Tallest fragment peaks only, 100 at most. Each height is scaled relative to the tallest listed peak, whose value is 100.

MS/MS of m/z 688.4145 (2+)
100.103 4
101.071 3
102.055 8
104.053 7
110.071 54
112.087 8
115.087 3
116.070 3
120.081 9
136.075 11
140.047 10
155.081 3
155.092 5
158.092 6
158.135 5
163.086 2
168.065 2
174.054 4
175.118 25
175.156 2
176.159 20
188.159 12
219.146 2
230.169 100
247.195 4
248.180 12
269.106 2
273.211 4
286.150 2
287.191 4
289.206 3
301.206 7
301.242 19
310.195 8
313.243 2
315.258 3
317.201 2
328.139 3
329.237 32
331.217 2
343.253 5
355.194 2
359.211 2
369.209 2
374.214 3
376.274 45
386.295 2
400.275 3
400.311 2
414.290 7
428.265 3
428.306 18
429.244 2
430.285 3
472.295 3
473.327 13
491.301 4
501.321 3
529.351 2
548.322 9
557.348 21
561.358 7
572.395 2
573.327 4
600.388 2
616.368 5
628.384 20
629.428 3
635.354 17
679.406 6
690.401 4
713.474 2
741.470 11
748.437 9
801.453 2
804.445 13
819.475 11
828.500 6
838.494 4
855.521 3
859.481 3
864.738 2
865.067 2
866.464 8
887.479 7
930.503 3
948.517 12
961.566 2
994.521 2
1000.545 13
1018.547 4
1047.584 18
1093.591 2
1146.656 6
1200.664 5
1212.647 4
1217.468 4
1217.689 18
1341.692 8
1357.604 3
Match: [+229.1629]-VVEALSGDK[+229.1629] (prob. 0.99)
Formula: C55[13C]8H108N12[15N]2O19
Error: +1.5 ppm
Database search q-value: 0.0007
Protein: Hemicentin-1-like von Willebrand factor A domain-containing protein (NEMVEDRAFT_v1g207416, A7S664)
Fragment annotation: 376.274 y1, 491.301 y2, 548.322 y3, 635.354 y4, 748.437 y5, 819.475 y6, 948.517 y7, 1047.584 y8, 329.237 b1, 428.306 b2, 557.348 b3, 628.384 b4, 741.470 b5, 828.500 b6, 1000.545 b8, 930.503 y7-H2O, 301.242 a1, 400.311 a2, 529.351 a3, 600.388 a4, 713.474 a5, 679.406 precursor-H2O^2, 102.055 imm E, 230.169 tag ion

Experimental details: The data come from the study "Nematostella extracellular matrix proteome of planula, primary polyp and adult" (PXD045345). Species sampled: Nematostella vectensis. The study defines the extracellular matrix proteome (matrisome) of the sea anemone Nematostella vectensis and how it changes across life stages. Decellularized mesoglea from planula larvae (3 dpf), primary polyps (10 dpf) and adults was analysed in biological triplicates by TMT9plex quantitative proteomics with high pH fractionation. Proteins were digested with trypsin. Data acquired on Q Exactive.